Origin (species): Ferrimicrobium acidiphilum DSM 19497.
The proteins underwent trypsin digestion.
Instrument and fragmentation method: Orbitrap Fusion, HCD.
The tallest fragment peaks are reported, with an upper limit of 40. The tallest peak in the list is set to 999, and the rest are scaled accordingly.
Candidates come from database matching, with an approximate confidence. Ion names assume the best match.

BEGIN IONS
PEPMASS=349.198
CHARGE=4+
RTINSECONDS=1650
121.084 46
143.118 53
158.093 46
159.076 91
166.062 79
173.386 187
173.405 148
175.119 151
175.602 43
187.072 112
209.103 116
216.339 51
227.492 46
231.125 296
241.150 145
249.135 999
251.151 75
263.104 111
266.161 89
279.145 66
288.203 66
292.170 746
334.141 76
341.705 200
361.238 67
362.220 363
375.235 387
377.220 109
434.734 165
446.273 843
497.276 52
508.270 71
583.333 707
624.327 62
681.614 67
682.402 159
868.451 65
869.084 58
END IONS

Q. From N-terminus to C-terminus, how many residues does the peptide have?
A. 12 amino acid residues.

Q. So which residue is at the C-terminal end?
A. That is arginine (R).

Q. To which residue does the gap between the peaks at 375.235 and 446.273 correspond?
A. Difference 71.038, in line with alanine (A) (residue mass 71.037).

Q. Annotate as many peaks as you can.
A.
249.135  b2-NH3
446.273  y4
292.170  y5++
583.333  y5
375.235  y3
362.220  b3-NH3
341.705  y6++
434.734  y8++
682.402  y6
175.119  y1
209.103  internal-HA
187.072  internal-DA
263.104  internal-FD
377.220  y7++
159.076  internal-AS
266.161  b2
334.141  internal-FDA
251.151  internal-HI
508.270  y9++
361.238  b3-H2O
288.203  y2
868.451  y8
624.327  y11-H2O++
158.093  y1-NH3

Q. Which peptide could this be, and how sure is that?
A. KHIFDAVHASLR
Estimated confidence: secure, 99%

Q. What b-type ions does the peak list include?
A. b2.

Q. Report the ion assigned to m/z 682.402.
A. At m/z 682.402: y6, corresponding to the last 6 residues (VHASLR), charge 1+.